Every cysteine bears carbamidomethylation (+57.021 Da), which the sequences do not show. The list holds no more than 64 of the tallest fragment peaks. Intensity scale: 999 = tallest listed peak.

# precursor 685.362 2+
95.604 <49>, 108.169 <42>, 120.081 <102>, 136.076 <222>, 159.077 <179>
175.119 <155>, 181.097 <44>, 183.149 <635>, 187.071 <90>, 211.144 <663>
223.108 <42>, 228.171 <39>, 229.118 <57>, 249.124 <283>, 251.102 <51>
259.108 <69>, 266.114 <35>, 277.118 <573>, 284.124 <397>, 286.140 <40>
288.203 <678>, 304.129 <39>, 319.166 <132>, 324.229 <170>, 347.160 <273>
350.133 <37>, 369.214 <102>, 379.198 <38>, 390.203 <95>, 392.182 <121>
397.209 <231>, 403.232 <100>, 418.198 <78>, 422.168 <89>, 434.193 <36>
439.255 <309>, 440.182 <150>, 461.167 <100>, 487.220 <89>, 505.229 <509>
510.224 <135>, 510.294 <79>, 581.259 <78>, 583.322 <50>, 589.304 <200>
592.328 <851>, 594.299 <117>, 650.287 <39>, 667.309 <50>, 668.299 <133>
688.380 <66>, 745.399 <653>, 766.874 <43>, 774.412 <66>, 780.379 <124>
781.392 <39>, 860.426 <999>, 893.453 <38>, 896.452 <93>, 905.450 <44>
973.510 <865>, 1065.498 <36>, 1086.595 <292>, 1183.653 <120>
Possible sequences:
1) DAPLLDGVWDLR, probability 0.99
Chemical formula: C62H96N16O19 | Residues the ladder does not order: D1-A2
Annotated peaks: {"159.077": "a2", "175.119": "y1", "183.149": "int(PL-CO)", "187.071": "b2", "211.144": "int(PL)", "229.118": "int(LD)", "266.114": "b3-H2O", "284.124": "b3", "286.140": "int(LDG)", "288.203": "y2", "324.229": "int(PLL)", "369.214": "a4", "379.198": "b4-H2O", "397.209": "b4", "403.232": "y3", "439.255": "int(PLLD)", "510.294": "b5", "583.322": "y10-H2O^2+", "589.304": "y4", "592.328": "y10^2+", "688.380": "y5", "745.399": "y6", "860.426": "y7", "973.510": "y8", "1086.595": "y9", "1183.653": "y10"}

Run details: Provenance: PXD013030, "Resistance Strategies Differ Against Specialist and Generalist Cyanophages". Proteins extracted in 2% SDC with sonication, reduced, alkylated and digested twice with trypsin, desalted on C18 tips; label-free reverse-phase nanoLC (180 min gradient) on a Q Exactive Plus, positive mode, top-10 HCD. Sample conditions: organism: Synechococcus; treatment: cyanophage infection. Digestion: trypsin. Precursors were fragmented using HCD.